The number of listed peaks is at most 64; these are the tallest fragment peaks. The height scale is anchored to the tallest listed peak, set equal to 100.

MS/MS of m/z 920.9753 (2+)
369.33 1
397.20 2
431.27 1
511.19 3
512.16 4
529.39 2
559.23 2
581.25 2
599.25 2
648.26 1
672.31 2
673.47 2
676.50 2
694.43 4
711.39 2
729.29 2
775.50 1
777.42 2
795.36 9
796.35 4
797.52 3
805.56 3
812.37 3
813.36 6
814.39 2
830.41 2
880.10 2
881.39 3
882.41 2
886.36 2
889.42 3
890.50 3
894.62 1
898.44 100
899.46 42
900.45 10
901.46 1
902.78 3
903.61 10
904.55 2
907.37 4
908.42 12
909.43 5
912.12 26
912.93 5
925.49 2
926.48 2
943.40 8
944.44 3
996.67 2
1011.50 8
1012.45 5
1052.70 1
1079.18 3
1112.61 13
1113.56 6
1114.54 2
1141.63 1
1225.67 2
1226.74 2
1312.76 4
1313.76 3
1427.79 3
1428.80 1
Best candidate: QEGVDSLTIPELQAANR
Est. probability: 99%
Chemical formula: C77H129N23O29 | Residues the ladder does not order: Q1-V4, P10-E11, Q13-R17
Interpreted peaks: 898.44 y8, 899.46 y8 isotope, 912.12 precursor-H2O++, 1112.61 y10, 943.40 b9, 1011.50 y9, 813.36 b8-NH3, 1113.56 y10 isotope, 1012.45 y9 isotope, 512.16 b5-NH3, 1312.76 y12, 812.37 b8-H2O, 944.44 b9 isotope, 1313.76 y12 isotope, 511.19 b5-H2O, 1427.79 y13, 881.39 y8-NH3, 830.41 b8, 729.29 b7, 599.25 b6-NH3, 711.39 b7-H2O, 1225.67 y11, 672.31 y6, 925.49 b9-H2O, 814.39 b8-NH3 isotope, 559.23 y5, 1226.74 y11 isotope, 882.41 y8-NH3 isotope, 1428.80 y13 isotope

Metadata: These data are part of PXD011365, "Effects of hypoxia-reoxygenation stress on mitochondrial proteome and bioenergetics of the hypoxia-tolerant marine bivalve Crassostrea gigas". Organism of origin: Magallana gigas. Sample conditions: material: gill mitochondria; extract: phosphoprotein-enriched mitochondrial proteins. Enzymatic digestion was performed using trypsin. Fragment m/z values are accurate only to about 0.5.